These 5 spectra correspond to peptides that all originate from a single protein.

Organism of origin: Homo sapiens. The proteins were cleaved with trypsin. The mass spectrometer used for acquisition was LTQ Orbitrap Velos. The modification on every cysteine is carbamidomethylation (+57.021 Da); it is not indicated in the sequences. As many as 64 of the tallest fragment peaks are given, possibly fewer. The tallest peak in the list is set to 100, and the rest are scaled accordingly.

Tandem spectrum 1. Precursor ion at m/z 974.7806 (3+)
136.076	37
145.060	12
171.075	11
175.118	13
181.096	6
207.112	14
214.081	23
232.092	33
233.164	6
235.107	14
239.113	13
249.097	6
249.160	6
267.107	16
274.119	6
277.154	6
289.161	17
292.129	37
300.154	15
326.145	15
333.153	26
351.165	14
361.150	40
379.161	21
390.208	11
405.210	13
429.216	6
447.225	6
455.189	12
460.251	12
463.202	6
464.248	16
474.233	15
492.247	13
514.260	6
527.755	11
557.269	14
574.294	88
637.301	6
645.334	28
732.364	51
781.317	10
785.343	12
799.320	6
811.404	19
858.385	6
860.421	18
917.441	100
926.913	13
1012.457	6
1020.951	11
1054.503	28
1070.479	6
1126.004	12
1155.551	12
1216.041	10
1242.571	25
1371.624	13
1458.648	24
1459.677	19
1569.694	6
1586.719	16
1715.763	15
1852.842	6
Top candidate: SGSFLYQVSTHEQSESTHGQSAPSTGGR
Confidence in the match: 99%
Marked peaks: {"136.076": "Imm-Y", "145.060": "b2", "175.118": "y1", "207.112": "internal-SF-CO", "214.081": "b3-H2O", "232.092": "b3", "235.107": "internal-SF", "239.113": "internal-TH", "249.097": "internal-HE-H2O", "249.160": "internal-LY-CO", "267.107": "internal-HE", "277.154": "internal-LY", "289.161": "y3", "292.129": "internal-YQ", "326.145": "internal-STH", "351.165": "a4", "361.150": "b4-H2O", "379.161": "b4", "390.208": "y4", "405.210": "internal-LYQ", "455.189": "internal-STHE", "464.248": "a5", "474.233": "b5-H2O", "492.247": "b5", "527.755": "y11²⁺", "557.269": "y6-NH3", "574.294": "y6", "637.301": "b6-H2O", "645.334": "y7", "732.364": "y8", "785.343": "y16-NH3²⁺", "858.385": "y17²⁺", "860.421": "y9", "917.441": "y10", "926.913": "y18²⁺", "1020.951": "y20²⁺", "1054.503": "y11", "1070.479": "y21²⁺", "1126.004": "y22-NH3²⁺", "1155.551": "y12", "1216.041": "y23²⁺", "1242.571": "y13", "1371.624": "y14", "1458.648": "y15", "1569.694": "y16-NH3", "1586.719": "y16", "1715.763": "y17", "1852.842": "y18"}

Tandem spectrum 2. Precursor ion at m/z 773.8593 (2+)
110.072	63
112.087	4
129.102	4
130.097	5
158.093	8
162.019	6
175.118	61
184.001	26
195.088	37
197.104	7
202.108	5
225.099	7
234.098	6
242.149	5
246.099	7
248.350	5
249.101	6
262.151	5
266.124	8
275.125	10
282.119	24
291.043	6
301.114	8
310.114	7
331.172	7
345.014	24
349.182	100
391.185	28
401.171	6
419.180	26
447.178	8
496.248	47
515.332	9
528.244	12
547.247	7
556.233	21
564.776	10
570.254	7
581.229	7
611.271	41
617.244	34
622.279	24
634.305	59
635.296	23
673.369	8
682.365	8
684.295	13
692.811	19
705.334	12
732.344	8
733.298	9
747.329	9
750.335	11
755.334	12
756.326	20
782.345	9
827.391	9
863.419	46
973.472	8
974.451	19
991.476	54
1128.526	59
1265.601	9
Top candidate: HGSHHQLQSADSSR
Confidence in the match: 99%
Marked peaks: {"110.072": "Imm-H", "112.087": "Imm-R-NH3", "158.093": "y1-NH3", "175.118": "y1", "195.088": "b2", "197.104": "internal-SH-CO", "225.099": "internal-SH", "242.149": "internal-QL", "262.151": "y2", "266.124": "internal-HQ", "275.125": "internal-HH", "282.119": "b3", "331.172": "y3-H2O", "349.182": "y3", "391.185": "a4", "401.171": "b4-H2O", "419.180": "b4", "447.178": "y4-NH3", "496.248": "y9²⁺", "528.244": "a5", "556.233": "b5", "564.776": "y10²⁺", "622.279": "y6", "684.295": "b6", "705.334": "y13²⁺", "750.335": "y7", "863.419": "y8", "973.472": "y9-H2O", "974.451": "y9-NH3", "991.476": "y9", "1128.526": "y10", "1265.601": "y11"}

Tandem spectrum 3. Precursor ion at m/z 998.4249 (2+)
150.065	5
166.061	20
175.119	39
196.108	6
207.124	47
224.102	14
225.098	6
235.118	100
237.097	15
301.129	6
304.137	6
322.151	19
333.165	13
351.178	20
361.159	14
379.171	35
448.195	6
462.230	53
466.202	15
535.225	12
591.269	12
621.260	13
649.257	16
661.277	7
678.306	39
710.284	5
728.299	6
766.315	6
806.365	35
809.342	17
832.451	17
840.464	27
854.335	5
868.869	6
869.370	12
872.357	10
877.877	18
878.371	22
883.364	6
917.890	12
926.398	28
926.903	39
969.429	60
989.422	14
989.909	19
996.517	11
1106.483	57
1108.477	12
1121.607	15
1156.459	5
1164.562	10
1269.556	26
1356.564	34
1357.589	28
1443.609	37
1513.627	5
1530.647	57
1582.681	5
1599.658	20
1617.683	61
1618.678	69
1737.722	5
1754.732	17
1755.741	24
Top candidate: GSPHSSSSYHYQSEGTER
Confidence in the match: 99%
Marked peaks: {"175.119": "y1", "207.124": "internal-PH-CO", "224.102": "b3-H2O", "225.098": "internal-HS", "235.118": "internal-PH", "301.129": "internal-YH", "322.151": "internal-SPH", "351.178": "a4", "361.159": "b4-H2O", "379.171": "b4", "448.195": "b5-H2O", "462.230": "y4", "466.202": "b5", "535.225": "b6-H2O", "591.269": "y5", "661.277": "y6-NH3", "678.306": "y6", "806.365": "y7", "809.342": "y14²⁺", "868.869": "y15-H2O²⁺", "869.370": "y15-NH3²⁺", "872.357": "b9-H2O", "877.877": "y15²⁺", "878.371": "y15²⁺ 13C", "917.890": "y16-NH3²⁺", "926.398": "y16²⁺", "926.903": "y16²⁺ 13C", "969.429": "y8", "989.422": "parent-H2O²⁺", "989.909": "parent-NH3²⁺", "1106.483": "y9", "1269.556": "y10", "1356.564": "y11", "1443.609": "y12", "1513.627": "y13-NH3", "1530.647": "y13", "1599.658": "y14-H2O", "1617.683": "y14", "1618.678": "y14 13C", "1737.722": "y15-NH3", "1754.732": "y15", "1755.741": "y15 13C"}

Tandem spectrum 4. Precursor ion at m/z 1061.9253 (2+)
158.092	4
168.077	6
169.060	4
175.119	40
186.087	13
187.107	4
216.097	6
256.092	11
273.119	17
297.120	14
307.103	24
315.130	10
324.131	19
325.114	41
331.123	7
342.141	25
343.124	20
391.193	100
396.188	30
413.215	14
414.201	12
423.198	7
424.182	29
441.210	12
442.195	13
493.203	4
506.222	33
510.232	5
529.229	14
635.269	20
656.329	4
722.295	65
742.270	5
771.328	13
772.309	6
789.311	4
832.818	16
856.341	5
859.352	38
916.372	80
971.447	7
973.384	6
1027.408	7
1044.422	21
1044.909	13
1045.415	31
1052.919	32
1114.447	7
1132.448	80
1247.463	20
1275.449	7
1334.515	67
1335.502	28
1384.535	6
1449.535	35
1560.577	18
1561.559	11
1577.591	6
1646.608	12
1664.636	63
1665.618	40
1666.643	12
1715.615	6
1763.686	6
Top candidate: QGSSVSQDSDSEGHSEDSER
Confidence in the match: 99%
Marked peaks: {"158.092": "a2", "168.077": "b2-H2O", "169.060": "b2-NH3", "175.119": "y1", "186.087": "b2", "187.107": "internal-SV", "216.097": "internal-SQ", "256.092": "b3-NH3", "273.119": "b3", "324.131": "internal-EGH", "331.123": "internal-SQD", "342.141": "b4-H2O", "343.124": "b4-NH3", "391.193": "y3", "441.210": "b5-H2O", "442.195": "b5-NH3", "506.222": "y4", "529.229": "b6-NH3", "635.269": "y5", "722.295": "y6", "771.328": "b8-H2O", "772.309": "b8-NH3", "789.311": "y14²⁺", "832.818": "y15²⁺", "859.352": "y7", "916.372": "y8", "973.384": "b10-H2O", "1027.408": "y9-H2O", "1045.415": "y9", "1052.919": "parent-H2O²⁺", "1114.447": "y10-H2O", "1132.448": "y10", "1247.463": "y11", "1334.515": "y12", "1384.535": "b14-NH3", "1449.535": "y13", "1560.577": "y14-NH3", "1577.591": "y14", "1646.608": "y15-H2O", "1664.636": "y15", "1715.615": "b17-NH3", "1763.686": "y16"}

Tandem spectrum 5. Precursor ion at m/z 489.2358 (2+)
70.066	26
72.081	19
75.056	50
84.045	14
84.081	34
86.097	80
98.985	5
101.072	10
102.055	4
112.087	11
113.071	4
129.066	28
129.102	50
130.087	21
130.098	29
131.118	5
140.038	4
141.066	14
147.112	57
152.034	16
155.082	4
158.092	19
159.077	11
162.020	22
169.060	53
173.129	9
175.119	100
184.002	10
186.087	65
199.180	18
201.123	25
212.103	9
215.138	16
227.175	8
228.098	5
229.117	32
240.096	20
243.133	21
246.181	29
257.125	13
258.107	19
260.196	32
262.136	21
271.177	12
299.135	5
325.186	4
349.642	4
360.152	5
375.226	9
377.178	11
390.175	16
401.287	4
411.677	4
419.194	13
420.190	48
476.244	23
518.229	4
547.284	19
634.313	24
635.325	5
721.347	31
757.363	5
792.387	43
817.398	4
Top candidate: GQASSAVSDR
Confidence in the match: 99%
Marked peaks: {"72.081": "Imm-V", "84.045": "Imm-Q-NH3", "101.072": "Imm-Q", "112.087": "Imm-R-NH3", "158.092": "a2", "169.060": "b2-NH3", "175.119": "y1", "186.087": "b2", "240.096": "b3-NH3", "257.125": "b3", "360.152": "y3-NH3", "377.178": "y3", "476.244": "y4", "547.284": "y5", "634.313": "y6", "721.347": "y7", "792.387": "y8"}

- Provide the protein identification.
  Filaggrin (FLG, P20930).